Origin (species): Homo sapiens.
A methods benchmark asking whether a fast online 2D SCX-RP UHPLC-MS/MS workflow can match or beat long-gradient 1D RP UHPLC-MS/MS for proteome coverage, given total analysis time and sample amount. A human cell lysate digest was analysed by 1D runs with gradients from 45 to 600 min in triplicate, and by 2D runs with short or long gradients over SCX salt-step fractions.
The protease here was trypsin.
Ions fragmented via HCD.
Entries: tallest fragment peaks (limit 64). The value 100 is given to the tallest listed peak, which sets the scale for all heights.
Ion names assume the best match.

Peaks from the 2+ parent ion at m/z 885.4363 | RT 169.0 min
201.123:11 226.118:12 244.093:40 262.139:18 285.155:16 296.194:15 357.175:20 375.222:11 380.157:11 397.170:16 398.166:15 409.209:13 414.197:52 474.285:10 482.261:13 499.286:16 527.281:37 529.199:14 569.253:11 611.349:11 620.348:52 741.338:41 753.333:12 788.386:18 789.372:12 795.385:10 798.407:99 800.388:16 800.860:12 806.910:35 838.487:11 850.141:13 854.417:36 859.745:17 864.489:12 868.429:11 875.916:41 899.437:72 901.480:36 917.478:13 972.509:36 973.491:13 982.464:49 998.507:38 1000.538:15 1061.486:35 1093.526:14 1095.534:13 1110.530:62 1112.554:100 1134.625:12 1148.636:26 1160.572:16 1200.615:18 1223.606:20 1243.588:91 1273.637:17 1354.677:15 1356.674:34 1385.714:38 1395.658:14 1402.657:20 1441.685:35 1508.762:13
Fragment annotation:
262.14  y2
375.22  y3
611.35  y5
899.44  y7
998.51  y8
1112.55  y9
1243.59  y10
1356.67  y11
800.39  y13++
285.16  b3
414.20  b4
527.28  b5
1395.66  b12
1095.53  y9-NH3
397.17  b4-NH3
499.29  a5
357.18  LNE internal
Ranking:
  GLNELMNVC(+57.02)QHVLDK 99%
Backbone bonds with an ion: 10 of 14 | Protein match: DNA-directed RNA polymerases I and III subunit RPAC2 (POLR1D, P0DPB6) | Position in protein: 99-113 | Taxon: Homo sapiens | Residues whose order the peaks leave open: G1-L2, C9-Q10, H11-V12, D14-K15